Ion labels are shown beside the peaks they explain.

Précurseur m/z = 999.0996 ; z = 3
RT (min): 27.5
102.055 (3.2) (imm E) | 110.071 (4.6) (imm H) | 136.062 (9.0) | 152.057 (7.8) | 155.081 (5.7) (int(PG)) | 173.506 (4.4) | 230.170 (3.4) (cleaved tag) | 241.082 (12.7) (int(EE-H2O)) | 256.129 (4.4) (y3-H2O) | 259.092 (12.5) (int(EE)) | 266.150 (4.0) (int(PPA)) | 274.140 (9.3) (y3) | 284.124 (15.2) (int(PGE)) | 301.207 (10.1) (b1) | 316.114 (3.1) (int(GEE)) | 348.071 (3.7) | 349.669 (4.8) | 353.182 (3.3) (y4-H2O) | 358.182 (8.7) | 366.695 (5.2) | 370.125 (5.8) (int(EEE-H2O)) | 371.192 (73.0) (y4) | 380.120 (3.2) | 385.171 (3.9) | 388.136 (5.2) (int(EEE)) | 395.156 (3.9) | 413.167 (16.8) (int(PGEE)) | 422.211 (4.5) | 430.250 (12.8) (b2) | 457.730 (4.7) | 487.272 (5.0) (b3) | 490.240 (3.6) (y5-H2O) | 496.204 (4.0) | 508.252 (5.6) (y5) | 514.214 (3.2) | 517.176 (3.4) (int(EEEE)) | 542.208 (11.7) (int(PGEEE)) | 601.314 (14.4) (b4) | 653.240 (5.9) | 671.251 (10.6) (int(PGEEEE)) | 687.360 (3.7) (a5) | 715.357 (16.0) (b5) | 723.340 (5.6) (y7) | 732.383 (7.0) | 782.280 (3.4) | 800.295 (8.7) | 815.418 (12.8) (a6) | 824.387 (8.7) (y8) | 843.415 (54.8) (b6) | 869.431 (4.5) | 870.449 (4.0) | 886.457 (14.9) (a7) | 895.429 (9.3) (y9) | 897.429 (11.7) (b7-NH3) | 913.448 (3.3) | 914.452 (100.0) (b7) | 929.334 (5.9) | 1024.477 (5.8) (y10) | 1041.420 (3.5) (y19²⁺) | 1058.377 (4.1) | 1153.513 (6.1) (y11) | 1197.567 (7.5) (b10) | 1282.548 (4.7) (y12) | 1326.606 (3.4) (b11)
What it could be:
1. [+229.1629]-AEGNNQAPGEEEEEEEEATNTHPPAS: 0.99
Modifications: a TMT 6/10/11-plex tag on the N-terminus
Formula: C118[13C]4H184N33[15N]O54
Calculated monoisotopic mass: 2994.2802 Da
Mass error: -1.1 ppm
Intensity explained: 82%
Cleavages seen: 18 of 25
Organism: Homo sapiens

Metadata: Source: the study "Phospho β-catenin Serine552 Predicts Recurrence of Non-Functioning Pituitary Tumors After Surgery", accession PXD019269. The sample material stems from Homo sapiens. Conditions of this sample: material: pituitary tumour tissue; clinical group: non-functioning pituitary tumour; extract: TiO2 phosphopeptide enrichment; tmt channels: non-invasive/non-recurrent (126), invasive (127, 129), recurrent (130); fraction: bRPLC fraction 6. Protein digestion was performed with trypsin. Acquisition details: instrument LTQ Orbitrap, fragmentation HCD.